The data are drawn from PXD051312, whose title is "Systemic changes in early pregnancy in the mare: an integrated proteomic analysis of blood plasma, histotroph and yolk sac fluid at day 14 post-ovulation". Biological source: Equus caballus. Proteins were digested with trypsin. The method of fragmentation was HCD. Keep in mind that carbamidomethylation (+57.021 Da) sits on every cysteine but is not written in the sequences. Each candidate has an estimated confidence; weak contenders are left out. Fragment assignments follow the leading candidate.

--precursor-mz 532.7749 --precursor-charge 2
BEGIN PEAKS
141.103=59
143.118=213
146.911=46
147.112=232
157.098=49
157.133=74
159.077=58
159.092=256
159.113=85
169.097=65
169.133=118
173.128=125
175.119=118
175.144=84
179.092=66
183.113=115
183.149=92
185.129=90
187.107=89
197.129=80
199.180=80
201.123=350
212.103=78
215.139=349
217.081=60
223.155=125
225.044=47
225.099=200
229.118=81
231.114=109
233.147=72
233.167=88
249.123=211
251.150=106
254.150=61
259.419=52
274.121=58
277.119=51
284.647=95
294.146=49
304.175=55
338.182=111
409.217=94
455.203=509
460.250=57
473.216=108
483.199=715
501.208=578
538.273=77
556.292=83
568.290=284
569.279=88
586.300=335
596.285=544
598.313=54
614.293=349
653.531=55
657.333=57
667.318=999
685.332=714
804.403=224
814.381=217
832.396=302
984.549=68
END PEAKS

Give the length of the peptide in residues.
It has 9 residues.

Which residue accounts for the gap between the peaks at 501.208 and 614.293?
Peak-to-peak difference 113.085; matches leucine or isoleucine (L/I), residue mass 113.084.

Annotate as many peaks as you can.
  233.147 y2
  277.119 b2
  501.208 b4
  614.293 b5
  685.332 b6
  832.396 b7
  215.139 y2-H2O
  483.199 b4-H2O
  596.285 b5-H2O
  667.318 b6-H2O
  814.381 b7-H2O
  249.123 a2
  473.216 a4
  586.300 a5
  657.333 a6
  804.403 a7
  157.133 IA-CO internal
  185.129 IA internal
  223.155 HI-CO internal
  225.099 SH internal
  251.150 HI internal
  338.182 SHI internal
  409.217 SHIA internal

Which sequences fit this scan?
EFSHIAFLT
Confidence in the match: firm, 99%

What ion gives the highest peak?
The peak at m/z 667.318 comes from b6-H2O, that is, the first 6 residues (EFSHIA), charge 1+ after loss of water.

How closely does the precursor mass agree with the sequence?
Since the calculated m/z is 532.7742, the error works out to +1.3 ppm.

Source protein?
Carboxypeptidase (CTSA, F6QJ78), residues 499 to 507; the same sequence is also encoded elsewhere (other genes: 1).